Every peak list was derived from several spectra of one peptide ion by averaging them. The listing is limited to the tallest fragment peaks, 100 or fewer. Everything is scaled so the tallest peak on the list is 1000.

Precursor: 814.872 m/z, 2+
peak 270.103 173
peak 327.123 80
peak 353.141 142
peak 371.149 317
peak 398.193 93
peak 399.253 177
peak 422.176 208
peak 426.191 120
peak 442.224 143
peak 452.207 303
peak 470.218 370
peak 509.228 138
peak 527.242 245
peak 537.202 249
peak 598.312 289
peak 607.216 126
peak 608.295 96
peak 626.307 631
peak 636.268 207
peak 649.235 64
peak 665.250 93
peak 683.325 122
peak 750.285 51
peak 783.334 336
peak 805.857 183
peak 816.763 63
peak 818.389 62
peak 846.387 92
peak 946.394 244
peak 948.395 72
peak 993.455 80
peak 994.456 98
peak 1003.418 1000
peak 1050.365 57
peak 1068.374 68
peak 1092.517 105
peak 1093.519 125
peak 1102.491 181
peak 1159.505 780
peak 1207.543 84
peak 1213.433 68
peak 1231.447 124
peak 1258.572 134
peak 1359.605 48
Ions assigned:
* 422.176 = y3
* 537.202 = y4
* 636.268 = y5
* 783.334 = y6
* 946.394 = y7
* 1003.418 = y8
* 1102.491 = y9
* 1159.505 = y10
* 1258.572 = y11
* 1359.605 = y12
* 270.103 = b3
* 371.149 = b4
* 470.218 = b5
* 527.242 = b6
* 626.307 = b7
* 683.325 = b8
* 846.387 = b9
* 993.455 = b10
* 1092.517 = b11
* 1207.543 = b12
* 353.141 = b4-H2O
* 452.207 = b5-H2O
* 509.228 = b6-H2O
* 608.295 = b7-H2O
* 442.224 = a5
* 598.312 = a7
* 818.389 = a9
* 805.857 = p-H2O++
* 994.456 = b10 isotope
* 1093.519 = b11 isotope
Leading candidate: PGDTVGVGYFVDSC(+57.02)R
Estimated confidence: confident
Other possibilities: -
Modified residues: carbamidomethylation on C14
Elemental formula: C70H105N19O24S
Calculated monoisotopic mass: 1627.7301 Da
Share of listed intensity explained: 85%

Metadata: Sample source (organism): Zea mays. How were the ions fragmented? By CID.